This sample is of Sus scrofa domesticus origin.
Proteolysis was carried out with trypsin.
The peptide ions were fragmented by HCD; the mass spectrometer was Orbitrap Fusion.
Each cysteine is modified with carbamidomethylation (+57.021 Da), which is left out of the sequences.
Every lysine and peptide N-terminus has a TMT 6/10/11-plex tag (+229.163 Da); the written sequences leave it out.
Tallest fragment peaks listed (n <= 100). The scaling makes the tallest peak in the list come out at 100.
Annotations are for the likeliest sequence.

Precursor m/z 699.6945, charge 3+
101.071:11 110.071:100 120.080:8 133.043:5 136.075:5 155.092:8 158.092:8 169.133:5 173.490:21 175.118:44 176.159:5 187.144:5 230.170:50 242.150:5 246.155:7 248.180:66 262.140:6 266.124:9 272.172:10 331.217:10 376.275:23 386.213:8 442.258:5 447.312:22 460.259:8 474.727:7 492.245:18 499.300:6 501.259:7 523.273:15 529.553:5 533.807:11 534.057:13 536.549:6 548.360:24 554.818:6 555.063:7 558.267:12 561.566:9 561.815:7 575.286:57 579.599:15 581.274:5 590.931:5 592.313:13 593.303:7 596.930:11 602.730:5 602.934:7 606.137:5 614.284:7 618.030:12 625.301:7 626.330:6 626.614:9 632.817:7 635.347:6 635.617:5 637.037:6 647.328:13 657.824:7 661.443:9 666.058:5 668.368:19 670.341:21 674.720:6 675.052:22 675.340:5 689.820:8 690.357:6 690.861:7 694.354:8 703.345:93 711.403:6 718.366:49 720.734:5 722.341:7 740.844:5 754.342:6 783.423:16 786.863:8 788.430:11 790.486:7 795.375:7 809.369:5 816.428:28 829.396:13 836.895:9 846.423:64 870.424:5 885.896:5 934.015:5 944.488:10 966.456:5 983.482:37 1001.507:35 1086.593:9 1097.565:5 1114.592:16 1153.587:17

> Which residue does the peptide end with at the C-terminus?
Arginine, i.e. R.

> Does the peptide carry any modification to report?
The answer is no.

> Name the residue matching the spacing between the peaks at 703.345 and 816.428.
Gap: 113.083 | Match: leucine or isoleucine (L/I) | Residue mass: 113.084

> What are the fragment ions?
101.071 imm(Q), 110.071 imm(H), 133.043 imm(C(cam)), 158.092 y1-NH3+, 175.118 y1+, 230.170 tag ion, 242.150 int. QI, 246.155 y2+, 266.124 int. HQ, 331.217 b1+, 460.259 b2+, 492.245 y8++, 575.286 b3+, 626.330 b9++, 632.817 y11-NH3++, 647.328 y5+, 690.357 b10++, 690.861 b10++ M+1, 703.345 b4+, 718.366 y6+, 788.430 a5+, 816.428 b5+, 829.396 y7-NH3+, 846.423 y7+, 944.488 b6+, 966.456 y8-NH3+, 983.482 y8+, 1001.507 b7+, 1086.593 a8+, 1097.565 b8-NH3+, 1114.592 b8+, 1153.587 y10+

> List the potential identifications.
TEDQIQGLHQACQLAR
Confidence: 99%